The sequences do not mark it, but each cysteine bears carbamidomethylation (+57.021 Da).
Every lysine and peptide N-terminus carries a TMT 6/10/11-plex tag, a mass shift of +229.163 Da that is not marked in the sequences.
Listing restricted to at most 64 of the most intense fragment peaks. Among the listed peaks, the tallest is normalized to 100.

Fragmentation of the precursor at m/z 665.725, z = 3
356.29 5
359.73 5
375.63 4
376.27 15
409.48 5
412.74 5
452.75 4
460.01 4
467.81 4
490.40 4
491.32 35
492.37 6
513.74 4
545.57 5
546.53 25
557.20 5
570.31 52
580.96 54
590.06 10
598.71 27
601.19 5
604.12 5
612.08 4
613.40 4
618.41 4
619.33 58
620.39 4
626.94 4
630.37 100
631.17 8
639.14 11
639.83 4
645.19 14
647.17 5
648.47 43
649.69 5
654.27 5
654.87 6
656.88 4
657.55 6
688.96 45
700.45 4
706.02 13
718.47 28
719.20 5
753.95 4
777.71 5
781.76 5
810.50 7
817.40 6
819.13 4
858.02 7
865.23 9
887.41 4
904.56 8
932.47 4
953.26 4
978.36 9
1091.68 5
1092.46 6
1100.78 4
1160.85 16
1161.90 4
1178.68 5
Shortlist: {"MLLYDLISVVQDK": 0.99}
Formula: C86[13C]8H157N17[15N]2O25S; Matched intensity: 55%; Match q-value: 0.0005; Source protein: Hemerythrin-like domain-containing protein (PAPYR_4877, A0ABQ8UM77); Position in protein: 210-222; Observed mass: 1994.153 Da; Stretches of unproven order: M1-I7
Interpreted peaks: 359.73 y4^2+; 376.27 y1; 452.75 y6^2+; 491.32 y2; 492.37 y2 isotope; 546.53 b7^2+; 580.96 b8-H2O^2+; 590.06 b8^2+; 619.33 y3; 620.39 y3 isotope; 630.37 b9-H2O^2+; 639.14 b9^2+; 688.96 b10^2+; 700.45 y4-H2O; 718.47 y4; 810.50 b12^2+; 817.40 y5; 904.56 y6; 1091.68 b7; 1178.68 b8

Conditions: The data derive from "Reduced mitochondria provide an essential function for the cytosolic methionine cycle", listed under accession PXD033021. The sample under study is from Paratrimastix pyriformis. The sample: material: cells; tmt channels: differential centrifugation subcellular fractions (LOPIT). Cleavage enzyme: trypsin. Run on Orbitrap Fusion, fragmented with CID. Fragment masses are of low resolution, good to about 0.5 m/z.